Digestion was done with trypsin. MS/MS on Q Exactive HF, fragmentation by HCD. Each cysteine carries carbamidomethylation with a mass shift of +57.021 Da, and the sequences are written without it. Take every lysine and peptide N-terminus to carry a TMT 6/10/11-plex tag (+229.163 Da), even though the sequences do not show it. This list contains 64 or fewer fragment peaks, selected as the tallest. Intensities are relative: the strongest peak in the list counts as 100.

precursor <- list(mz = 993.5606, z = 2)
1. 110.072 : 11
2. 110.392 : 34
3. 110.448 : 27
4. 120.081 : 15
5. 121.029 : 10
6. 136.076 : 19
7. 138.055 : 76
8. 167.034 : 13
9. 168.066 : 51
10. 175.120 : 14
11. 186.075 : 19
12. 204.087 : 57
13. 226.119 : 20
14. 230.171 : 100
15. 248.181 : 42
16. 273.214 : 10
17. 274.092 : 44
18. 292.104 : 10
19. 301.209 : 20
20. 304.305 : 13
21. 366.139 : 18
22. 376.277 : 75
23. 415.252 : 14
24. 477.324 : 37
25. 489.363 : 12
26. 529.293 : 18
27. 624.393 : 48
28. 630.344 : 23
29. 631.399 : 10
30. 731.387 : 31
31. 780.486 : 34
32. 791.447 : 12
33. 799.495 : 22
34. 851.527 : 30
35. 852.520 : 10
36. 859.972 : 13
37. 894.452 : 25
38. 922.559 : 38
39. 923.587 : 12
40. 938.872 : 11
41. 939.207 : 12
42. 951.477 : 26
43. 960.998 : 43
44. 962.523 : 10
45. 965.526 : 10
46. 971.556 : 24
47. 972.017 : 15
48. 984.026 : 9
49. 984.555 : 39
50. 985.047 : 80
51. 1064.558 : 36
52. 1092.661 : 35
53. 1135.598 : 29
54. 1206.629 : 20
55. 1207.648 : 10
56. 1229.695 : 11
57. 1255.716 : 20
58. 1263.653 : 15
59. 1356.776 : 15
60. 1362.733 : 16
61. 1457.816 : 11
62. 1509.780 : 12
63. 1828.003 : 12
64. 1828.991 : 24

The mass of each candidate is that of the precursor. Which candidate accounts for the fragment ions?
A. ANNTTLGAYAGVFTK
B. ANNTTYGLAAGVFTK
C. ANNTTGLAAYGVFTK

Option B.

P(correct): 0.99
Marked peaks: 120.081 Imm-F | 136.076 Imm-Y | 230.171 intact tag | 273.214 a1 | 301.209 b1 | 376.277 y1 | 415.252 b2 | 477.324 y2 | 529.293 b3 | 624.393 y3 | 630.344 b4 | 731.387 b5 | 780.486 y5 | 851.527 y6 | 894.452 b6 | 922.559 y7 | 951.477 b7 | 984.555 parent-H2O²⁺ | 985.047 parent-NH3²⁺ | 1064.558 b8 | 1092.661 y9 | 1135.598 b9 | 1206.629 b10 | 1255.716 y10 | 1263.653 b11 | 1356.776 y11 | 1362.733 b12 | 1457.816 y12 | 1509.780 b13